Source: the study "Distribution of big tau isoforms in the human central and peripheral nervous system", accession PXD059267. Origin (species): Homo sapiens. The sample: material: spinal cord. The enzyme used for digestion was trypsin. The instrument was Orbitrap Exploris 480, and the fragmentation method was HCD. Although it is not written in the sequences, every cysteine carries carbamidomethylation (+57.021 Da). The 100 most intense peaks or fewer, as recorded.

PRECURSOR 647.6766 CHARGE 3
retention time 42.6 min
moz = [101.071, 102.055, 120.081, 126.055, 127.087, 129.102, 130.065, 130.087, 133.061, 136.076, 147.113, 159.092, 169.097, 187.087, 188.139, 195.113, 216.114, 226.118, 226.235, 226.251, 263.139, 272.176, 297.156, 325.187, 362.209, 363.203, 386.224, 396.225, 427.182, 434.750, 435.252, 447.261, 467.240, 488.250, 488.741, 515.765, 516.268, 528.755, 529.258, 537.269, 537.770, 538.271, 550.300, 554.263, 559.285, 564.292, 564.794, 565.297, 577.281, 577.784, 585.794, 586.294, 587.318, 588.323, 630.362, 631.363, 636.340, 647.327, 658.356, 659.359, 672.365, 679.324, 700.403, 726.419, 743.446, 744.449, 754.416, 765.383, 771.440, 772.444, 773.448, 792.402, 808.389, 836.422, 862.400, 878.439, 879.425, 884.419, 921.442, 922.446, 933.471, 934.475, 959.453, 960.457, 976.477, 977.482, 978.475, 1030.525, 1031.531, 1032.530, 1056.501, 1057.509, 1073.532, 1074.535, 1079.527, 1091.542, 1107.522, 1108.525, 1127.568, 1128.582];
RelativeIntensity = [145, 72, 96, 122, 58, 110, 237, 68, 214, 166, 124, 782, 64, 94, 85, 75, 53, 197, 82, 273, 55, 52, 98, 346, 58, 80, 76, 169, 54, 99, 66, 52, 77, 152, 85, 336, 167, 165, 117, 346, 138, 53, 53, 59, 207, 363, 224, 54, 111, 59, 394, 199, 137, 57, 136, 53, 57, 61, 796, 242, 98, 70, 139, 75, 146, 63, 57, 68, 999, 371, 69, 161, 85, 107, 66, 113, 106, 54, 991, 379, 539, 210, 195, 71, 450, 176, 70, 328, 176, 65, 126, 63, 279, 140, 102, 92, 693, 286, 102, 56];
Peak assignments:
| m/z | ion |
|---|---|
| 147.113 | y1+ |
| 550.300 | y4+ |
| 808.389 | y6+ |
| 879.425 | y7+ |
| 976.477 | y8+ |
| 488.741 | y8++ |
| 1073.532 | y9+ |
| 537.269 | y9++ |
| 585.794 | y10++ |
| 169.097 | b2+ |
| 297.156 | b3+ |
| 396.225 | b4+ |
| 559.285 | b5+ |
| 658.356 | b6+ |
| 771.440 | b7+ |
| 129.102 | y1-H2O+ |
| 130.087 | y1-NH3+ |
| 862.400 | y7-NH3+ |
| 959.453 | y8-NH3+ |
| 1056.501 | y9-NH3+ |
| 528.755 | y9-NH3++ |
| 577.281 | y10-NH3++ |
| 754.416 | b7-NH3+ |
| 630.362 | a6+ |
| 743.446 | a7+ |
| 325.187 | internal-PQV |
| 362.209 | internal-VYV |
| 363.203 | internal-PPPA |
| 427.182 | internal-PAEE |
| 488.250 | internal-PQVY |
| 587.318 | internal-PQVYV |
| 700.403 | internal-PQVYVL |
| 101.071 | Q immonium |
| 102.055 | E immonium |
| 136.076 | Y immonium |
| 529.258 | y9-NH3++ isotope |
| 537.770 | y9++ isotope |
| 538.271 | y9++ 2nd isotope |
| 577.784 | y10-NH3++ isotope |
| 586.294 | y10++ isotope |
| 588.323 | internal-PQVYV isotope |
| 631.363 | a6+ isotope |
| 659.359 | b6+ isotope |
| 744.449 | a7+ isotope |
| 772.444 | b7+ isotope |
| 773.448 | b7+ 2nd isotope |
| 960.457 | y8-NH3+ isotope |
| 977.482 | y8+ isotope |
| 1057.509 | y9-NH3+ isotope |
| 1074.535 | y9+ isotope |
Proposed sequence: APQVYVLPPPAEEMTK(carb)K [strong]
Modified residues: carbamylation on K16
Elemental formula: C88H141N21O26S
Share of listed intensity explained: 49%
Bonds covered: 12 of 16
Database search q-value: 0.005
Observed mass: 1940.008 Da
Stretches of unproven order: A1-P2, M14-K16